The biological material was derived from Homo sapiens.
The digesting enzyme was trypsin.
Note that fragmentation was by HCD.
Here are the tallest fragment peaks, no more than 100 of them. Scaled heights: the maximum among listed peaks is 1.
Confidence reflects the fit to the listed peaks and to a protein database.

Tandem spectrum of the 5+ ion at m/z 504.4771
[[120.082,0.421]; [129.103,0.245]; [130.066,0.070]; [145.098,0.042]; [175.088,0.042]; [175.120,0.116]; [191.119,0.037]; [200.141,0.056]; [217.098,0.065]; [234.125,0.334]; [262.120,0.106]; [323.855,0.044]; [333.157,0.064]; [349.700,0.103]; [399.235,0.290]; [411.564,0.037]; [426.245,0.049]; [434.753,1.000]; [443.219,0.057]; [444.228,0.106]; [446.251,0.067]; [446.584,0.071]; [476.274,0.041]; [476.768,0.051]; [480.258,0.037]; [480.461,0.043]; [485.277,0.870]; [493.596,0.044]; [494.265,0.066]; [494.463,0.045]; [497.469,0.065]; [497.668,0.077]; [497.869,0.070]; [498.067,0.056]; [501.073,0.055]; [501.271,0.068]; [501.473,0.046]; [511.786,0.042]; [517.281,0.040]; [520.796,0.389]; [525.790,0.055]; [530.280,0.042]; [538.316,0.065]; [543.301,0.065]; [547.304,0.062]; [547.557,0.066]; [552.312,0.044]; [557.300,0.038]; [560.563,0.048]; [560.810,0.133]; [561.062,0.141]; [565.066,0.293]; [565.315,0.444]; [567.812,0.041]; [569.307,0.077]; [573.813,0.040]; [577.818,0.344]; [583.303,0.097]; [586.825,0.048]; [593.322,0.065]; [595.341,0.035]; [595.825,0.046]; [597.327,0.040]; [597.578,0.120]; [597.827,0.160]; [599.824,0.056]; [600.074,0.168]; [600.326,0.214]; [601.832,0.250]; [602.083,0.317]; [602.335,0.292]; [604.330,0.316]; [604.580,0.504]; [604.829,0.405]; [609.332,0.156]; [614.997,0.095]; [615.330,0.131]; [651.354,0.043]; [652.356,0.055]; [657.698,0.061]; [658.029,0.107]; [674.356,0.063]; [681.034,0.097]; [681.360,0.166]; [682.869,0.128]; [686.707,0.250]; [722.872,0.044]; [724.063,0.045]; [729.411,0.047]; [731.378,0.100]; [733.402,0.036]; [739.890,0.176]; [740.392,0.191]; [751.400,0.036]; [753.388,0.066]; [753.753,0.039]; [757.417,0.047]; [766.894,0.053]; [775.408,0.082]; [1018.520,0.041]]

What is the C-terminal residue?
R (arginine).

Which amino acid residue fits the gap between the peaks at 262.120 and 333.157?
The residue matching the gap of 71.037 is alanine (A), residue mass 71.037.

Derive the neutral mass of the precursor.
2517.349 Da, which is the difference m/z − 1.00728 multiplied by 5.

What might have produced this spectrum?
NFAKSKWRQAFNATAVVRHMR
Confidence in the match: 0.99

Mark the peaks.
120.08 immonium F; 175.12 y1; 200.14 AK internal; 234.13 a2; 262.12 b2; 323.86 y8^3; 333.16 b3; 349.70 y5^2; 399.24 y6^2; 434.75 y7^2; 443.22 y3; 444.23 b4-NH3; 476.27 y8-H2O^2; 476.77 y8-NH3^2; 485.28 y8^2; 493.60 b12^3; 501.07 precursor-NH3^5; 501.27 b8-NH3^2; 511.79 y9-H2O^2; 517.28 b13^3; 520.80 y9^2; 530.28 b5-H2O; 569.31 y10-NH3^2; 573.81 b9^2; 577.82 y10^2; 600.33 b10-H2O^2; 609.33 b10^2; 615.00 y15^3; 615.33 y15^3+i; 651.35 y11^2; 657.70 y16^3; 658.03 y16^3+i; 674.36 b11-NH3^2; 681.36 y5-NH3; 682.87 b11^2; 686.71 y17^3; 729.41 y18^3; 731.38 b12-NH3^2; 739.89 b12^2; 740.39 b12^2+i; 766.89 b13-NH3^2; 775.41 b13^2